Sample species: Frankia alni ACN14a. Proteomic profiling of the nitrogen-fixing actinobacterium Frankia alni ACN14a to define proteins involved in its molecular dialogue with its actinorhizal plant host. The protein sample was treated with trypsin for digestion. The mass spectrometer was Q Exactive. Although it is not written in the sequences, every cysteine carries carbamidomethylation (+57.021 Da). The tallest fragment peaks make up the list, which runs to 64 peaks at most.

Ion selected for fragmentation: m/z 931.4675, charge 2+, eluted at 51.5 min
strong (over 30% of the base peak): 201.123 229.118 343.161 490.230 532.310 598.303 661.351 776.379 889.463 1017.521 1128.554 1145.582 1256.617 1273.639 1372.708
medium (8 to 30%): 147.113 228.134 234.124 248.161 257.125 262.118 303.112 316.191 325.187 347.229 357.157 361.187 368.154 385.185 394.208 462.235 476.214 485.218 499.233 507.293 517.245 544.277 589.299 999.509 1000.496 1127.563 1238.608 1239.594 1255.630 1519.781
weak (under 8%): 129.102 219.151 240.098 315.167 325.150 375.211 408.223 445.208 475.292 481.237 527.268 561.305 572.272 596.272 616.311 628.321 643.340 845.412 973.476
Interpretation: DLNFVQQQIDEGQVTK (confidence 99%)
Molecular formula: C80H128N22O29 | Calculated mass: 1860.9218 Da | Mass error: -0.7 ppm | Share of listed intensity explained: 78% | Source protein: ATP-dependent zinc metalloprotease FtsH (ftsH, Q0RBH5) | Species: Frankia alni | Measured neutral mass: 1860.920 Da | Residues whose order the peaks leave open: D1-L2
Ions assigned: [(129.102, "y(1)-H2O+"), (147.113, "y(1)+"), (201.123, "a(2)+"), (228.134, "internal LN"), (229.118, "b(2)+"), (234.124, "internal NF-CO"), (248.161, "y(2)+"), (257.125, "internal QQ"), (262.118, "internal NF"), (315.167, "a(3)+"), (325.150, "b(3)-H2O+"), (343.161, "b(3)+"), (347.229, "y(3)+"), (361.187, "internal NFV"), (385.185, "internal QQQ"), (462.235, "a(4)+"), (475.292, "y(4)+"), (490.230, "b(4)+"), (532.310, "y(5)+"), (561.305, "a(5)+"), (572.272, "b(5)-NH3+"), (589.299, "b(5)+"), (628.321, "y(11)-H2O++"), (643.340, "y(6)-H2O+"), (661.351, "y(6)+"), (776.379, "y(7)+"), (845.412, "b(7)+"), (889.463, "y(8)+"), (973.476, "b(8)+"), (999.509, "y(9)-H2O+"), (1000.496, "y(9)-NH3+"), (1017.521, "y(9)+"), (1127.563, "y(10)-H2O+"), (1128.554, "y(10)-NH3+"), (1145.582, "y(10)+"), (1255.630, "y(11)-H2O+"), (1256.617, "y(11)-NH3+"), (1273.639, "y(11)+"), (1372.708, "y(12)+"), (1519.781, "y(13)+")]